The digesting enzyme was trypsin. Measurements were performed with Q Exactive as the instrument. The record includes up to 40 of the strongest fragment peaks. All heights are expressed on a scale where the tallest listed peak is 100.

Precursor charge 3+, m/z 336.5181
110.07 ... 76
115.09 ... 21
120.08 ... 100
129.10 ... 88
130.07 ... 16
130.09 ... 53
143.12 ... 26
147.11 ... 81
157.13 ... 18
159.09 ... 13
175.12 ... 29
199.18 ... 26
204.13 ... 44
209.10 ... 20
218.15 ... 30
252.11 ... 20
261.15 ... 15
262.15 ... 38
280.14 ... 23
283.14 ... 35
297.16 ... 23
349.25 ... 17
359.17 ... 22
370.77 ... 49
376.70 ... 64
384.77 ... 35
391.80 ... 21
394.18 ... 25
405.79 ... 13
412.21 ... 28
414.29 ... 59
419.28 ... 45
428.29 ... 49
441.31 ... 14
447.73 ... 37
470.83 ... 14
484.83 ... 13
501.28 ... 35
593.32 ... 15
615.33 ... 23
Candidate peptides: {"LAAHNPWAK": "high, 99%"}
PTMs: none
Formula: C47H70N14O11
Observed mass: 1006.532 Da
Marked peaks: [(129.10, "y1-H2O"), (147.11, "y1"), (110.07, "imm(H)"), (376.70, "y6++"), (130.09, "y1-NH3"), (447.73, "y8++"), (501.28, "y4"), (218.15, "y2"), (412.21, "y7++"), (394.18, "internal-AAHN"), (280.14, "internal-AAH"), (615.33, "y5"), (157.13, "a2"), (159.09, "imm(W)")]